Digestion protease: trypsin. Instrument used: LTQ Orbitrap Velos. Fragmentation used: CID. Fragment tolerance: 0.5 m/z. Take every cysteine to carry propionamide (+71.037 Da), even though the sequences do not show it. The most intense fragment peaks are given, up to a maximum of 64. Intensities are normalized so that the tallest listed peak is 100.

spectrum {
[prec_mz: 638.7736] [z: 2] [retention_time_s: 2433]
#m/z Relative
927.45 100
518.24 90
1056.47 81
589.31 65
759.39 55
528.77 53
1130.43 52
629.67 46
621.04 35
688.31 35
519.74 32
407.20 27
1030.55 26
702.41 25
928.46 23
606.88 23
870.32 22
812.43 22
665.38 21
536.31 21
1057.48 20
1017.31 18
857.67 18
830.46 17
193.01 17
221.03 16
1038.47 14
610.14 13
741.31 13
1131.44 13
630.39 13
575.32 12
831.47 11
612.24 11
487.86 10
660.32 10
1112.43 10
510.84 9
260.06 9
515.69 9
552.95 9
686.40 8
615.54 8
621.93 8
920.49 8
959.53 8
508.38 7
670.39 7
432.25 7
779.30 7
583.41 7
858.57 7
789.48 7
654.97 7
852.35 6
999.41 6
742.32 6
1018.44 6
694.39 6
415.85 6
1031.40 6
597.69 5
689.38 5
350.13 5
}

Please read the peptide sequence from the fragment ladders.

The precursor m/z of 638.7736 at charge 2+ translates to a neutral mass of 1275.533 Da.

y series (read from the C-terminus; start 19.018, water plus a proton):
y2 260.06: +241.04 = possibly K/Q + L/I
y3 407.20: +147.14 = F
y4 536.31: +129.11 = E
y5 665.38: +129.07 = E
y6 812.43: +147.05 = tentatively F, or M(+15.99)
y7 927.45: +115.02 = D
y8 1056.47: +129.02 = E
Gap from the last y ion to MH+: 220.07 = possibly G + Y

The b series is read from the N-terminus and starts from a proton (1.007):
b2 221.03: +220.02 = possibly G + Y
b3 350.13: +129.10 = E
b5 612.24: +262.11 = possibly D + F, or D + M(+15.99), or M + M, or V + Y
b6 741.31: +129.07 = E
b7 870.32: +129.01 = E
b8 1017.31: +146.99 = F
b9 1130.43: +113.12 = L/I
Remainder from the last b ion to MH+ minus water: 128.10 = K/Q

Together the steps give <gap 220.02>ED<gap 147.05>EEFL(K/Q), with each open stretch written as its mass. L = Leu or Ile.

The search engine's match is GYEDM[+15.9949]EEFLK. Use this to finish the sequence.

- GY: calculated 220.085, observed 220.02
- M[+15.9949]: calculated 147.035, observed 147.05
Peptide mass: 1275.533 Da (calculated).

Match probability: 99%
Fragment annotation:
y(7) 927.45
y(8) 1056.47
y(8)(2+) 528.77
b(9) 1130.43
prec-H2O(2+) 629.67
y(8)-H2O(2+) 519.74
y(3) 407.20
y(7) iso1 928.46
b(7) 870.32
y(6) 812.43
y(5) 665.38
y(4) 536.31
y(8) iso1 1057.48
b(8) 1017.31
a(2) 193.01
b(2) 221.03
y(8)-H2O 1038.47
b(6) 741.31
b(9) iso1 1131.44
b(5) 612.24
b(9)-H2O 1112.43
y(2) 260.06
b(7)-H2O 852.35
b(8)-H2O 999.41
b(6) iso1 742.32
b(8) iso1 1018.44
b(3) 350.13